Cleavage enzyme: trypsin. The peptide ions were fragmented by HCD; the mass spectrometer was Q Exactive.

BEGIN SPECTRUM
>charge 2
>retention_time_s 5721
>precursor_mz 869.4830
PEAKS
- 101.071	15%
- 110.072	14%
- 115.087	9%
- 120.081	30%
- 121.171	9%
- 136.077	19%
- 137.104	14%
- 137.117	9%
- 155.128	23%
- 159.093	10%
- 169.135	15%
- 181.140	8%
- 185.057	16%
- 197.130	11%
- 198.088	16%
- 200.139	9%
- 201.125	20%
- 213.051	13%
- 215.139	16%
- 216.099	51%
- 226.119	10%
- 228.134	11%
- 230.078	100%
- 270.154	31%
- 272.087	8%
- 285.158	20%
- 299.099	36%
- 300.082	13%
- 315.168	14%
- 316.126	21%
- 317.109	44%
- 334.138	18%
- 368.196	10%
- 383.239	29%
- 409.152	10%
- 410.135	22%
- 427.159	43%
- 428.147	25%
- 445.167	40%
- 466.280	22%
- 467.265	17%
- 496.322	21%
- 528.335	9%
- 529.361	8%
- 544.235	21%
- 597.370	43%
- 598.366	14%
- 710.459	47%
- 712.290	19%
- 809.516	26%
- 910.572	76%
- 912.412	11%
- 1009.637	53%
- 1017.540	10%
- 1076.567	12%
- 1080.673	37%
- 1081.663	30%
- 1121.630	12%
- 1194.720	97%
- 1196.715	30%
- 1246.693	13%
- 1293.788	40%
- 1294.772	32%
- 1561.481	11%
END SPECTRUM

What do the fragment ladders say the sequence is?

The precursor, m/z 869.4830 with charge state 2+, has neutral mass 1736.951 Da.

We read the y series from the C-terminus, starting from water plus a proton (19.018):
y1 155.128: +136.110 = K(+8.01)
y2 270.154: +115.026 = D
y3 383.239: +113.085 = L/I
y4 496.322: +113.083 = L/I
y5 597.370: +101.048 = T
y6 710.459: +113.089 = L/I
y7 809.516: +99.057 = V
y8 910.572: +101.056 = T
y9 1009.637: +99.065 = V
y10 1080.673: +71.036 = A
y11 1194.720: +114.047 = N
y12 1293.788: +99.068 = V
Last y ion to whole peptide (MH+): 444.17 = a gap (residues unknown)

With a proton (1.007) as the starting point, the b ladder from the N-terminus reads:
b2 230.078: +229.071 = a gap (could be D + N, in either order)
b3 317.109: +87.031 = S
b4 445.167: +128.058 = Q
b5 544.235: +99.068 = V

What the steps support is <229.071>SQVNAVTVLTLLDK[Label:13C(6)15N(2)]; they leave the rest open. Leu and Ile weigh the same, so both are written L.

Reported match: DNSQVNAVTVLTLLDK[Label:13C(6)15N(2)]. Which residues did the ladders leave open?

The gap of 229.071 is DN, calculated 229.070.
Peptide mass: 1736.940 Da (calculated).

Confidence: secure, 99%
Fragment matches: 230.078 (b2), 1194.720 (y11), 910.572 (y8), 1009.637 (y9), 216.099 (internal SQ), 710.459 (y6), 317.109 (b3), 597.370 (y5), 427.159 (b4-18), 1293.788 (y12), 445.167 (b4), 1080.673 (y10), 299.099 (b3-18), 270.154 (y2), 383.239 (y3), 809.516 (y7), 428.147 (b4-17), 155.128 (y1), 544.235 (b5), 496.322 (y4), 201.125 (internal VT), 285.158 (internal VNA), 712.290 (b7-17), 198.088 (internal SQ-18), 215.139 (internal LT), 101.071 (imm. Q), 315.168 (internal SQV), 213.051 (b2-17), 300.082 (b3-17), 912.412 (b9-17), 197.130 (internal LT-18), 228.134 (internal QV), 200.139 (internal QV-28), 137.117 (y1-18)